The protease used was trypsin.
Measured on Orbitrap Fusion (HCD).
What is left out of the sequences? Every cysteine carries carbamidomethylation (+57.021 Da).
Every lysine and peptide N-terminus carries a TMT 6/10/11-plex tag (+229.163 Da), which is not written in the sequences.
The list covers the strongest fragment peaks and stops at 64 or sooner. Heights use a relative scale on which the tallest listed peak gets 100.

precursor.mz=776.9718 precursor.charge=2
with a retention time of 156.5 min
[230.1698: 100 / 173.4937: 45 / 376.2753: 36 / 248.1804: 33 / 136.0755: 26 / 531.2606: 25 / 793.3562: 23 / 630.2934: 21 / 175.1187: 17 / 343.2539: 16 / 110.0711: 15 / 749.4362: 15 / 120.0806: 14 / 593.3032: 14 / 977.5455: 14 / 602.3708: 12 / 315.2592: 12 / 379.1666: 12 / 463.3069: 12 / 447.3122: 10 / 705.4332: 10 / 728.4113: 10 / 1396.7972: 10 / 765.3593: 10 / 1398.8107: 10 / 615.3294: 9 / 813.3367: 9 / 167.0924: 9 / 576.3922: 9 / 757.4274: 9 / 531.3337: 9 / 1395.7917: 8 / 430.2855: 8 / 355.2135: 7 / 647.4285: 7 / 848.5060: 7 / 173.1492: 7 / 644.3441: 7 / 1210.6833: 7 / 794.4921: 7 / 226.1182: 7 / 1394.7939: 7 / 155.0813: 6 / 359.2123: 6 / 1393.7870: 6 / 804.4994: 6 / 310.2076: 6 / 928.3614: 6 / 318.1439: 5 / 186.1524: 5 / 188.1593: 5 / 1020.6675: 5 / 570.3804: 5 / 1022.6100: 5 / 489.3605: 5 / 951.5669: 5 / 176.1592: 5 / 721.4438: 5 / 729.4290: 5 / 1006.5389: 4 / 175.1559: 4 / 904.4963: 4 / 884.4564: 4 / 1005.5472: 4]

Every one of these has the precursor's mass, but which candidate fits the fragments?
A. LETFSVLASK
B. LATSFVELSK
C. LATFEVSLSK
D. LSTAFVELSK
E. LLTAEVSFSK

It is D, LSTAFVELSK. Number of matched b and y ions: 5 for A, 12 for B, 6 for C, 15 for D and 4 for E.

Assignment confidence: confident, 99%
Peak assignments: 120.0806 is Imm-F, 230.1698 is intact tag, 315.2592 is a1+, 343.2539 is b1+, 376.2753 is y1+, 430.2855 is b2+, 463.3069 is y2+, 531.3337 is b3+, 576.3922 is y3+, 602.3708 is b4+, 705.4332 is y4+, 721.4438 is a5+, 749.4362 is b5+, 804.4994 is y5+, 848.5060 is b6+, 951.5669 is y6+, 977.5455 is b7+, 1022.6100 is y7+, 1210.6833 is y9+
Likely co-fragmented peptide: EGDLLFTVAK/2 at m/z 775.96, with 447.3122 is y2+, 531.2606 is b3+, 644.3441 is b4+, 647.4285 is y4+, 757.4274 is b5+, 794.4921 is y5+, 904.4963 is b6+, 1005.5472 is b7+, 1020.6675 is y7+